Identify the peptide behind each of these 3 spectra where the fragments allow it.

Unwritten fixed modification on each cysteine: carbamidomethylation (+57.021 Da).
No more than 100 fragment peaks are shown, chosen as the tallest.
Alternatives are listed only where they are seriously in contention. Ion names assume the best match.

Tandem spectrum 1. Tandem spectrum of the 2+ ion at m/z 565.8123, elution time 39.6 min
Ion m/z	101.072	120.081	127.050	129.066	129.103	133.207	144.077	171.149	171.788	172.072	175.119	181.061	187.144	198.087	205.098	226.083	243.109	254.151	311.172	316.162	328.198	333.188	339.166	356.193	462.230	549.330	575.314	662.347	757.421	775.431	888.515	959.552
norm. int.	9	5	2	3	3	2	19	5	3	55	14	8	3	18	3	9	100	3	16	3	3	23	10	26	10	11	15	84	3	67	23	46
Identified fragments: 243.109 (b2); 662.347 (y6); 775.431 (y7); 172.072 (b1); 959.552 (y9); 356.193 (b3); 333.188 (y3); 888.515 (y8); 144.077 (a1); 575.314 (y5); 175.119 (y1); 462.230 (y4); 339.166 (b3-NH3); 226.083 (b2-NH3); 101.072 (immonium Q); 316.162 (y3-NH3); 757.421 (y7-H2O); 328.198 (a3)
Call: [+43.0058]-QALLSLEGTR (more likely than not, 80%); or other (less likely, 20%)
Measured neutral mass: 1129.610 Da

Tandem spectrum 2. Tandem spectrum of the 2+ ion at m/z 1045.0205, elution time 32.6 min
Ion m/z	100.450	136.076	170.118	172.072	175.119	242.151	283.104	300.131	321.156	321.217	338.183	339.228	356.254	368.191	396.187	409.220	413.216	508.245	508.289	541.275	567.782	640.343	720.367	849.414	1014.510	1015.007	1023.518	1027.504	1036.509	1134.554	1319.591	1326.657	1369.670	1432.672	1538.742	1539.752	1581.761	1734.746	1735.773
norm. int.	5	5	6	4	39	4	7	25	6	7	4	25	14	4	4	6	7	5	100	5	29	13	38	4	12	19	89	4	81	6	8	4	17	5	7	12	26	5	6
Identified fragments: 508.289 (y4); 1036.509 (parent-NH3++); 175.119 (y1); 720.367 (y6); 567.782 (y9++); 1581.761 (b13); 300.131 (b2); 1369.670 (b11); 640.343 (b5); 1319.591 (y11-NH3); 413.216 (b3); 283.104 (b2-NH3); 1134.554 (y9); 321.156 (y2-NH3); 409.220 (y3); 136.076 (immonium Y); 541.275 (b4); 1432.672 (y12-NH3); 338.183 (y2); 242.151 (internal-QL); 849.414 (y7); 172.072 (b1); 396.187 (b3-NH3)
Call: [+43.0058]-QQLQVISDREEPDVAYR (highly likely, 90%)
Modifications: carbamylation on the N-terminus | Bonds covered: 12 of 16 | Species: Mus musculus | Measured neutral mass: 2088.026 Da

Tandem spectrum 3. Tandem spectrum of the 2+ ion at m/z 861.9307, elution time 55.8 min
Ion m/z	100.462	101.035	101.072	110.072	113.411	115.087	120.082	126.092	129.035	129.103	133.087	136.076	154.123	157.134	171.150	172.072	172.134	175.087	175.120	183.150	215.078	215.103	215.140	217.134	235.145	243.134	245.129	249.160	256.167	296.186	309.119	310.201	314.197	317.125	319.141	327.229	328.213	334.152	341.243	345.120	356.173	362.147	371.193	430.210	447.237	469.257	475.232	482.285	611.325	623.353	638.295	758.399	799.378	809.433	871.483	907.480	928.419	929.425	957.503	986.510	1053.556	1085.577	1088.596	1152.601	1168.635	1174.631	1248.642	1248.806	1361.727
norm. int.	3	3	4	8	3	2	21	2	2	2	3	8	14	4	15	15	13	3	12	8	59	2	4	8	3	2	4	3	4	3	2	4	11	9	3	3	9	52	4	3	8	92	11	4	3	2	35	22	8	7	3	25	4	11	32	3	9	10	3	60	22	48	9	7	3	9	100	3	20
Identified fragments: 1248.642 (y10); 362.147 (b3); 986.510 (y8); 215.078 (b2); 334.152 (a3); 1085.577 (y9); 475.232 (b4); 871.483 (y7); 758.399 (y6); 482.285 (y4); 120.082 (immonium F); 1361.727 (y11); 175.120 (y1); 136.076 (immonium Y); 611.325 (y5); 110.072 (immonium H); 101.035 (b1); 447.237 (a4); 638.295 (b5); 345.120 (b3-NH3); 215.103 (internal-VD)
Call: [+43.0058]-GNFIYVDIFEGHLR (highly likely, 85%); or other (less likely, 15%)
Modifications: carbamylation on the N-terminus | Bonds covered: 11 of 13 | Species: Mus musculus | Measured neutral mass: 1721.847 Da

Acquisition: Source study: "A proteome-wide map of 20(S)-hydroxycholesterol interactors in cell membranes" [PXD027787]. Species: Mus musculus. A biotinylated, photoreactive chemoproteomics probe mimicking the osteogenic oxysterol 20(S)-hydroxycholesterol was used to map its protein interactors in membranes of living mouse fibroblasts. Probe pulldowns with competition by 20(S)-hydroxycholesterol and related sterols were quantified by TMT multiplexing or label-free analysis. Sample conditions: strain: NIH3T3; material: cell lysate; extract: biotinylated 20(S)-hydroxycholesterol probe pulldown. Digested with trypsin. Frag. method: HCD.